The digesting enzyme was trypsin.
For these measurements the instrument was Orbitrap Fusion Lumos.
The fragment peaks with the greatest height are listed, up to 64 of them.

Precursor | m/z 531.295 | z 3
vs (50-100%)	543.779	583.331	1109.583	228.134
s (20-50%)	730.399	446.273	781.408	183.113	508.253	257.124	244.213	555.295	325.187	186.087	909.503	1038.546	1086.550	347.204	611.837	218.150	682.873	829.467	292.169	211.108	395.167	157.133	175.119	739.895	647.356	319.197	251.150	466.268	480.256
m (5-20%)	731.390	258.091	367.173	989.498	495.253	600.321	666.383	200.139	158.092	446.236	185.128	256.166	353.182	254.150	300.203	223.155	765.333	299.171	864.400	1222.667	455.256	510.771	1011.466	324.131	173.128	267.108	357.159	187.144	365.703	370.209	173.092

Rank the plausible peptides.
1. LNAAIAEKDSIFTAK, high, 99%

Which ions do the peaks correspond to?
200.139 a2 | 211.108 b2-NH3 | 218.150 y2 | 228.134 b2 | 256.166 AAI internal | 257.124 NAA internal | 299.171 b3 | 319.197 y3 | 353.182 b4-NH3 | 370.209 b4 | 455.256 y8++ | 466.268 y4 | 510.771 y9-H2O++ | 555.295 y10++ | 611.837 y11++ | 647.356 y12++ | 666.383 y6 | 682.873 y13++ | 731.390 y14-NH3++ | 739.895 y14++ | 781.408 y7 | 909.503 y8 | 1038.546 y9 | 1109.583 y10 | 1222.667 y11

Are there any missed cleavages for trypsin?
missed=1; after K8.

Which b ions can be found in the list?
b2, b3 and b4.

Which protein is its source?
Myosin heavy chain (EHI_110180, C4LU72), residues 1484 to 1498.

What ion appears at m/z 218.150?
The ion y2 accounts for m/z 218.150: the last 2 residues (AK), charge 1+.